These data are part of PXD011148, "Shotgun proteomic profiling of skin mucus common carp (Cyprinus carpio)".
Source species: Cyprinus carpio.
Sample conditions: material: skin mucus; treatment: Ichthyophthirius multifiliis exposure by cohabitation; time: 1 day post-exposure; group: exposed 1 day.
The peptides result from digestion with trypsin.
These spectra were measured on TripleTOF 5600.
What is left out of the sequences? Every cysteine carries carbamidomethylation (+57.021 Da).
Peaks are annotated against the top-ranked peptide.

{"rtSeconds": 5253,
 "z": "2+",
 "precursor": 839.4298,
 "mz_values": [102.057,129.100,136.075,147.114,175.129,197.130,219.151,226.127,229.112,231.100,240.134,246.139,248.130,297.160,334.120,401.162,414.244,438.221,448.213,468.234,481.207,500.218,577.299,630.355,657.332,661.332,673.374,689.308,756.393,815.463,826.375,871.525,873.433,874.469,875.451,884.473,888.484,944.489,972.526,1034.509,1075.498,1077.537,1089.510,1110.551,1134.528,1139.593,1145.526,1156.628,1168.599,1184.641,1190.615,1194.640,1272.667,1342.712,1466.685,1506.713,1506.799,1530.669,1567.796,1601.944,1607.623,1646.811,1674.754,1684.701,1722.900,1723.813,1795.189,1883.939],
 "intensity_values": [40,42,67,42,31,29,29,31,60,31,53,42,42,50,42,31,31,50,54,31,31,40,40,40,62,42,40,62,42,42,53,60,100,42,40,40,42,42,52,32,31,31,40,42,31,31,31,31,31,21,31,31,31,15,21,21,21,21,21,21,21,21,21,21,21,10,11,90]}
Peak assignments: -
Sequence: no peptide assigned
Observed mass: 1676.845 Da